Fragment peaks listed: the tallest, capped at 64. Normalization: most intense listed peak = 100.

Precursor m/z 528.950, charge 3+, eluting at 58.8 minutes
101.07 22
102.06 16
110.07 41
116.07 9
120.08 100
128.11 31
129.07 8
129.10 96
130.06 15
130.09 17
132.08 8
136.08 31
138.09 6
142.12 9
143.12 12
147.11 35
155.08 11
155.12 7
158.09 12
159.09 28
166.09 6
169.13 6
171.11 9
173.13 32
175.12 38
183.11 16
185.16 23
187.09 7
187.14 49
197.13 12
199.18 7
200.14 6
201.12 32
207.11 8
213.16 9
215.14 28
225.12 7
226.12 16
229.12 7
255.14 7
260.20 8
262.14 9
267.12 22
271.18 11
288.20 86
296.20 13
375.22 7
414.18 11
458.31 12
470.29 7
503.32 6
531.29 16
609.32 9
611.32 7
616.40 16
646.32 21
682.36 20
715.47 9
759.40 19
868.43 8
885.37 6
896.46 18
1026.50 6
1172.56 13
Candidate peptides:
- VTLVFEHIDQDLR (confidence 99%)
Modifications: none | Bond coverage: 8 of 12 | Protein's organism: Mus musculus | Observed mass: 1583.828 Da | Stretches of unproven order: V1-T2, L3-V4, F5-E6, Q10-D11
Peak labels:
101.07,immonium Q
102.06,immonium E
110.07,immonium H
120.08,immonium F
158.09,y(1)-NH3
173.13,a(2)
175.12,y(1)
183.11,b(2)-H2O
201.12,b(2)
271.18,y(2)-NH3
288.20,y(2)
296.20,b(3)-H2O
414.18,int FEH
531.29,y(4)
646.32,y(5)
759.40,y(6)
896.46,y(7)
1172.56,y(9)

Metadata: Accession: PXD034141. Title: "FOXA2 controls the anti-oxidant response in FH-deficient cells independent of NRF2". Derived from Mus musculus. The sample: strain: Fh1-/- clone 1 cell line; material: cells; genotype: Fh1 knockout; time: 48 hours culture; extract: RIME immunoprecipitation, on-bead tryptic digest. The protease used was trypsin. Instrument: Q Exactive HF, HCD.